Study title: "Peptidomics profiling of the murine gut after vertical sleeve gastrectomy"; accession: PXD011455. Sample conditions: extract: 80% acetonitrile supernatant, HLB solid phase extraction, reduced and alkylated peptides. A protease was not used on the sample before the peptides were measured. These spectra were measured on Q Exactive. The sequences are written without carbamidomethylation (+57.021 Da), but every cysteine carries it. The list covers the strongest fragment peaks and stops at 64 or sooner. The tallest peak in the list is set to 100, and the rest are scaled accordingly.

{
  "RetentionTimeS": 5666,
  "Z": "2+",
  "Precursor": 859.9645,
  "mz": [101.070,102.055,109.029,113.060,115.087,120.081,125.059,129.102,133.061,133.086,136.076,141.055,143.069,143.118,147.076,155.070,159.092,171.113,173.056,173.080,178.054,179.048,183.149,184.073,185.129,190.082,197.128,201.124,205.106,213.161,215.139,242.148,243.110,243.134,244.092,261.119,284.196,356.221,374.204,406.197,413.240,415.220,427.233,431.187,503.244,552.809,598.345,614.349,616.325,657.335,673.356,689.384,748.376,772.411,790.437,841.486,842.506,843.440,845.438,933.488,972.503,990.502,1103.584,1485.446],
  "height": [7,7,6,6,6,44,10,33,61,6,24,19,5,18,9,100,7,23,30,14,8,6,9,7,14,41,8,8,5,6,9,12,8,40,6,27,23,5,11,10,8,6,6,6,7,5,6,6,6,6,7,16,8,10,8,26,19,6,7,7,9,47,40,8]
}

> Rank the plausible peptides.
1. AVLEYLTAEILELAGN (0.99)

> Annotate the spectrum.
- 133.061: y1+
- 190.082: y2+
- 261.119: y3+
- 374.204: y4+
- 503.244: y5+
- 616.325: y6+
- 171.113: b2+
- 284.196: b3+
- 413.240: b4+
- 689.384: b6+
- 790.437: b7+
- 990.502: b9+
- 1103.584: b10+
- 173.056: y2-NH3+
- 243.110: y3-H2O+
- 244.092: y3-NH3+
- 972.503: b9-H2O+
- 143.118: a2+
- 185.129: int. LA
- 197.128: int. LT-H2O
- 213.161: int. VL
- 215.139: int. LT
- 242.148: int. LAG
- 243.134: int. LE
- 406.197: int. LEY
- 415.220: int. LTAE
- 102.055: imm(E)
- 136.076: imm(Y)

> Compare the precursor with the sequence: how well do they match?
We calculate m/z 859.9642, so the error is +0.4 ppm.

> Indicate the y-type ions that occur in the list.
y1, y2, y3, y4, y5 and y6.

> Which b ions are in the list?
b2, b3, b4, b6, b7, b9 and b10.

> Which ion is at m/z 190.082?
That's y2+ at m/z 190.082, in other words the last 2 residues (GN), charge 1+.